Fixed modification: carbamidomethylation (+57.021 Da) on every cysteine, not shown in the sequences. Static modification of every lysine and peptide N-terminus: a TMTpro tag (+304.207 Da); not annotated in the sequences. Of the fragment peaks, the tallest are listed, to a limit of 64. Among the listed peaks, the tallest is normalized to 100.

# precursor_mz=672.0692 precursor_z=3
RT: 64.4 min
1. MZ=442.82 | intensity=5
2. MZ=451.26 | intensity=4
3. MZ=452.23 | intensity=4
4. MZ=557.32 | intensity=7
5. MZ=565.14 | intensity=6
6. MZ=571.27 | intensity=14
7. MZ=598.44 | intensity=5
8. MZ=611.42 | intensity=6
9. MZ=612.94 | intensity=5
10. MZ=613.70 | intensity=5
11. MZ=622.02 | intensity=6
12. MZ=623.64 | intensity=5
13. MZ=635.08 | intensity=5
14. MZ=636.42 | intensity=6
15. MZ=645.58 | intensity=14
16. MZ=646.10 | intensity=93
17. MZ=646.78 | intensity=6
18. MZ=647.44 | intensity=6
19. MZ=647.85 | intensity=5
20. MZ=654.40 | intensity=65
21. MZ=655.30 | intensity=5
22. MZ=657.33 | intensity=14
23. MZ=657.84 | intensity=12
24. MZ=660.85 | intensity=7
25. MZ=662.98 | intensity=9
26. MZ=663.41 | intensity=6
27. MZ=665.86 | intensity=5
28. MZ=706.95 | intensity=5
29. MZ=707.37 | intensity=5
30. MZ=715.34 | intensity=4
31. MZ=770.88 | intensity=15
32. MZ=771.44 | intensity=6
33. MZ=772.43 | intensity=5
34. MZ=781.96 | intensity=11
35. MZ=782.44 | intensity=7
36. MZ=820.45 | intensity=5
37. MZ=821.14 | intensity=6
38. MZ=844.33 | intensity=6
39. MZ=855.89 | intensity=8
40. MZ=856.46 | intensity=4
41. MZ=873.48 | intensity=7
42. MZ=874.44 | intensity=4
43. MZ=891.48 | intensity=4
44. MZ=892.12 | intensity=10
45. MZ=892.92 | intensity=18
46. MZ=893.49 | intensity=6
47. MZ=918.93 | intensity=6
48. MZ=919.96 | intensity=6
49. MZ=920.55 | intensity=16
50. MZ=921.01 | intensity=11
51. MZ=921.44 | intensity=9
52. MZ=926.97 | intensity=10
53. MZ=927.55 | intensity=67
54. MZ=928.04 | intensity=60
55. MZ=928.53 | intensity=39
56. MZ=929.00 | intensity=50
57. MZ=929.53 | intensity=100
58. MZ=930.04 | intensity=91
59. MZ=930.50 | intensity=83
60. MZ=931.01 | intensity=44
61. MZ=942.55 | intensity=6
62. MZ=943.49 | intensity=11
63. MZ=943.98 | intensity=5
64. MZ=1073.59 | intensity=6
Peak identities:
* 873.48 = y8
* 1073.59 = y10 +SL
* 781.96 = y12++ +KG
* 571.27 = b5++
* 622.02 = b6++ +T
* 657.33 = b7++ +A
* 706.95 = b8++ +V
* 770.88 = b9++ +Q
* 920.55 = b12++ +VAE
* 874.44 = y8 13C
What it could be:
1. FKGSLTAVQVAER (fairly high, 90%)
Chemical formula: C78[13C]14H154N20[15N]4O25
Precursor mass error: -0.5 ppm
Intensity explained: 9%
Measured neutral mass: 2013.186 Da

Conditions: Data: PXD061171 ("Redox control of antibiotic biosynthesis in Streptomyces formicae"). Species sampled: Streptomyces formicae. The protease used was trypsin. The fragmentation method was CID, and the measurements were made on Orbitrap Eclipse. The fragment scans are low resolution (about ±0.5 m/z).